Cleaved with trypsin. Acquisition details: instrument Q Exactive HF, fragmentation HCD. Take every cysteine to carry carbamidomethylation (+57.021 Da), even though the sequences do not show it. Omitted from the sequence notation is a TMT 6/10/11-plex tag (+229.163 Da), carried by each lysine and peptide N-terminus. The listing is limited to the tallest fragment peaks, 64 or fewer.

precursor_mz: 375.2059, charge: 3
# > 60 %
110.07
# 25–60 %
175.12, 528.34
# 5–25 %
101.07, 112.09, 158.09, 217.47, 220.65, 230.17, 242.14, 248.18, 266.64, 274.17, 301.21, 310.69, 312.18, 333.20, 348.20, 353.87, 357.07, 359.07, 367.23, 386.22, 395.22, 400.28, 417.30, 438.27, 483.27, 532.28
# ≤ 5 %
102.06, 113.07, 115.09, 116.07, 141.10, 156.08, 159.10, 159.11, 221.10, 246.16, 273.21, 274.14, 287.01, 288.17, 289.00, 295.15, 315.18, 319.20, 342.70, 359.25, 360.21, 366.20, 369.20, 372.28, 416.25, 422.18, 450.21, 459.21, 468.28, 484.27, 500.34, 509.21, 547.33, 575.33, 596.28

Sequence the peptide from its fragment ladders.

Precursor (3+) at m/z 375.2059: neutral mass 1122.596 Da.

Series: y; read from: C-terminus; start: water plus a proton (19.018):
y1 175.12: +156.10 = R
y2 312.18: +137.06 = H
y3 459.21: +147.03 = M(+15.99)
y4 596.28: +137.07 = H
Intact peptide (MH+) less the final y ion: 527.32 = a gap, left open

b ions read from the N-terminal end; the starting point is a proton (1.007):
b1 301.21: +300.20 = A with the terminal +229.16
b2 400.28: +99.07 = V
b3 528.34: +128.06 = Q

Spectrum assigned to AVQHM(+15.99)HR (calc. 1122.592 Da).

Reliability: 99%
Ions assigned:
y1 +R	175.12
y2 +H	312.18
y3 +M(+15.99)	459.21
y4 +H	596.28
b1 +A	301.21
b2 +V	400.28
b3 +Q	528.34
b4^2+ +H	333.20
y1-17	158.09
y2-17	295.15
y3-64	395.22
y4-64	532.28
a1	273.21
a2	372.28
a3	500.34
prec-64^3+	353.87
prec-18^3+	369.20
imm Q	101.07
imm H	110.07
imm R-17	112.09
whole tag	230.17